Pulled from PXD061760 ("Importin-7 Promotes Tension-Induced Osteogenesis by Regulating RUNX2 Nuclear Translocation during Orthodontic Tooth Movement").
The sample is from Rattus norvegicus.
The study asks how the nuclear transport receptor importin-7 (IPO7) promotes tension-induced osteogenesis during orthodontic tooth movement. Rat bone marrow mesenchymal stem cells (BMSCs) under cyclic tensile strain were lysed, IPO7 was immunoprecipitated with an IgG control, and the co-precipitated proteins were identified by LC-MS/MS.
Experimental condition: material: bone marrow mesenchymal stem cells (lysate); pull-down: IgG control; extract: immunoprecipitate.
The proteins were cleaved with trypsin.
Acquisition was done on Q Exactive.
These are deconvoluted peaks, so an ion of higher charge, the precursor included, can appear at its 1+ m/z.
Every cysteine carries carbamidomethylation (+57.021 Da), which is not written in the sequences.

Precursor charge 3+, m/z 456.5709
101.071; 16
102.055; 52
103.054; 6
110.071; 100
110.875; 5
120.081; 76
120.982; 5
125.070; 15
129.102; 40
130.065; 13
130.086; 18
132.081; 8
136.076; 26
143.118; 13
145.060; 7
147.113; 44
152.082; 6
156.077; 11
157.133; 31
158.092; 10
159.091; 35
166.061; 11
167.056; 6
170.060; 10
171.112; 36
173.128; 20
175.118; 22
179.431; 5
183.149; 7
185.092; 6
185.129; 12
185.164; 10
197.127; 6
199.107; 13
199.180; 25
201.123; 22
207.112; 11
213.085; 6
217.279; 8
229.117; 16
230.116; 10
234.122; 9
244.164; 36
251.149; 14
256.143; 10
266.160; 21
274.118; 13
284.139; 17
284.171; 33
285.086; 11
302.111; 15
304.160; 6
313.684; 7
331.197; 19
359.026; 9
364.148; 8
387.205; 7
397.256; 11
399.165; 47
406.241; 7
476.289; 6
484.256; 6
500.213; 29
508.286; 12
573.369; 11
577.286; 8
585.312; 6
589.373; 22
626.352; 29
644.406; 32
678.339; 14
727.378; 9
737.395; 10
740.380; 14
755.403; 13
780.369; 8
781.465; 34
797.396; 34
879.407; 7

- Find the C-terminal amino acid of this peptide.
  Lysine, i.e. K.

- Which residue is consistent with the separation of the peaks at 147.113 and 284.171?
  Delta = 137.058; match: histidine (H) (residue mass 137.059).

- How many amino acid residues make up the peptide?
  Residues: 11.

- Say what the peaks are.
  101.071 imm(Q), 102.055 imm(E), 110.071 imm(H), 129.102 y1-H2O, 130.086 y1-NH3, 147.113 y1, 159.091 imm(W), 171.112 a2, 199.107 b2, 266.160 y2-H2O, 284.171 y2, 313.684 y5 2+, 397.256 y3, 399.165 int. PWD, 500.213 b4, 508.286 y4-NH3, 737.395 y6-H2O, 755.403 y6

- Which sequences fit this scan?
  1. TPWDIETQIHK: 99%

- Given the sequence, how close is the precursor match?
  Using the theoretical m/z of 456.5700, one obtains an error of +2.0 ppm.

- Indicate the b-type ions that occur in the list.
  b2 and b4.

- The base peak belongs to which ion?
  The ion imm(H) gives the peak at m/z 110.071; it corresponds to the immonium ion of histidine.